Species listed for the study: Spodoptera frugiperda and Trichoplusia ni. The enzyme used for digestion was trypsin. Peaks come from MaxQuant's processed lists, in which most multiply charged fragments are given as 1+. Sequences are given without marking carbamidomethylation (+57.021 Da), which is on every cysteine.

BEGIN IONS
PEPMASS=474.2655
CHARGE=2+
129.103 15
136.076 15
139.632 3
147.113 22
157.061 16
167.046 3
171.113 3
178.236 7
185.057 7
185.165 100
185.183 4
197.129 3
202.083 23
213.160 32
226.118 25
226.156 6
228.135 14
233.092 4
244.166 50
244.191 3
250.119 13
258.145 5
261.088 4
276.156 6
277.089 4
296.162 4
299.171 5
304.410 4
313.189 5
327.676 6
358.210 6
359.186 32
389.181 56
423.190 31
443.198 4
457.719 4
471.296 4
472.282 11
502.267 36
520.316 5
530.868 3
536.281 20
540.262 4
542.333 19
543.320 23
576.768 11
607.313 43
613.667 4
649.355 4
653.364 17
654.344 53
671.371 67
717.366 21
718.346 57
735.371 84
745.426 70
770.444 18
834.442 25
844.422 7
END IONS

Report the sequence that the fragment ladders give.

The precursor has m/z 474.2655 and charge 2+, which gives a neutral mass of 946.516 Da.

Take water plus a proton (19.018) as the start and read the y series from the C-terminus:
y1 147.113: +128.095 = K
y2 276.156: +129.043 = E
y3 423.190: +147.034 = M(+15.99)
y4 536.281: +113.091 = L/I
y5 607.313: +71.032 = A
y6 735.371: +128.058 = Q
y7 834.442: +99.071 = V
End of the y ladder to MH+: 113.08 = L/I

Spectrum assigned to IVQALM(ox)EK (calc. 946.516 Da). The mass differences alone cannot distinguish L from I.

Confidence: near certain, 99%
Ion assignments:
129.103,y1-H2O
147.113,y1
185.165,a2
213.160,b2
228.135,internal VQ
258.145,y2-H2O
276.156,y2
299.171,internal VQA
313.189,internal QAL
359.186,y6-H2O++
423.190,y3
536.281,y4
607.313,y5
671.371,y6-CH4SO
717.366,y6-H2O
718.346,y6-NH3
735.371,y6
770.444,y7-CH4SO
834.442,y7